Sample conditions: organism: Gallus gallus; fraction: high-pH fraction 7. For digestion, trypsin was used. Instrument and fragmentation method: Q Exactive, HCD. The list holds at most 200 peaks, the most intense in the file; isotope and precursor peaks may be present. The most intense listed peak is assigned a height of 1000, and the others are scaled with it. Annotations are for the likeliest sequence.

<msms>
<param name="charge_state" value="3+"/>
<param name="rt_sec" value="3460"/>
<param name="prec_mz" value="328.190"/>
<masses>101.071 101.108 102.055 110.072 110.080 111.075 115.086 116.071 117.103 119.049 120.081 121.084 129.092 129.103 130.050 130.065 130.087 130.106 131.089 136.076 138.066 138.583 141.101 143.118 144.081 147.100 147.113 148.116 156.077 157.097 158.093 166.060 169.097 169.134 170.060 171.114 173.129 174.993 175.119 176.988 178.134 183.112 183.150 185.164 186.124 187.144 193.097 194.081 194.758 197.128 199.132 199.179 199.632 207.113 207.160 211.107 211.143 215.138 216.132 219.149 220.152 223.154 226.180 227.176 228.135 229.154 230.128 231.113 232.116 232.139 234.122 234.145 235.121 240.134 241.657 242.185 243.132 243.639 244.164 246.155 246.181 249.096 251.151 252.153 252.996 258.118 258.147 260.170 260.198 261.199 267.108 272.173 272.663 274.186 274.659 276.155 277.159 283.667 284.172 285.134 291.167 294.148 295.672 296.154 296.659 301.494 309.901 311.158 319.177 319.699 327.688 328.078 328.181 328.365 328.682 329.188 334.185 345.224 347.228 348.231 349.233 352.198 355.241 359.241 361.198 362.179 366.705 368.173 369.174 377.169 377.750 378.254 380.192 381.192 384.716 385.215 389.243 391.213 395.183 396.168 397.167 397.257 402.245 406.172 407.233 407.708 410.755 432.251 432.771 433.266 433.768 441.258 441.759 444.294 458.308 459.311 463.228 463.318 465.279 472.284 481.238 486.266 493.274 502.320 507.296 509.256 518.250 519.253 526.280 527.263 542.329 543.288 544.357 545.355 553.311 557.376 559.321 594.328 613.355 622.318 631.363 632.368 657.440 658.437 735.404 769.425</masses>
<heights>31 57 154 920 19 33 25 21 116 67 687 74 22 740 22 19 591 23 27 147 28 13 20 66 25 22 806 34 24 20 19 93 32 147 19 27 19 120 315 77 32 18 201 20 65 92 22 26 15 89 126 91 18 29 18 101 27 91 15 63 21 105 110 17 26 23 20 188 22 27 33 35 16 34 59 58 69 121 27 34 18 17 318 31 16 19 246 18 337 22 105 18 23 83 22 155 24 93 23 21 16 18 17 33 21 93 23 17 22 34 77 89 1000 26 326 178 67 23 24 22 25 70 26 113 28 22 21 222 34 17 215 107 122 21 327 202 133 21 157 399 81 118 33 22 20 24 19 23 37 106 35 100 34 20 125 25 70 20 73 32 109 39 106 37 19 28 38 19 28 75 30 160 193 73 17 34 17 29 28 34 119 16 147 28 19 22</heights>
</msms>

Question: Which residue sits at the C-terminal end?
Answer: Lysine (K).

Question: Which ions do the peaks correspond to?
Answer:
147.11,y1
276.16,y2
138.58,y2(2+)
389.24,y3
502.32,y4
631.36,y5
384.72,y6(2+)
441.26,y7(2+)
215.14,b2
352.20,b3
481.24,b4
594.33,b5
129.10,y1-H2O
130.09,y1-NH3
258.15,y2-H2O
613.36,y5-H2O
432.25,y7-H2O(2+)
197.13,b2-H2O
334.19,b3-H2O
463.23,b4-H2O
187.14,a2
362.18,int LHE-H2O
380.19,int LHE
493.27,int LHEI
101.11,immonium K
102.06,immonium E
110.07,immonium H
111.08,immonium H iso1
131.09,y1-NH3 iso1
148.12,y1 iso1
277.16,y2 iso1
381.19,int LHE iso1
385.22,y6(2+) iso1
441.76,y7(2+) iso1
632.37,y5 iso1

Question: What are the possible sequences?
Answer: TLHEILEK
Chance of being right: 0.99
Other possibilities: none

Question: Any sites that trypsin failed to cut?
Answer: The peptide contains none.

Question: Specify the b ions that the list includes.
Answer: b2, b3, b4 and b5.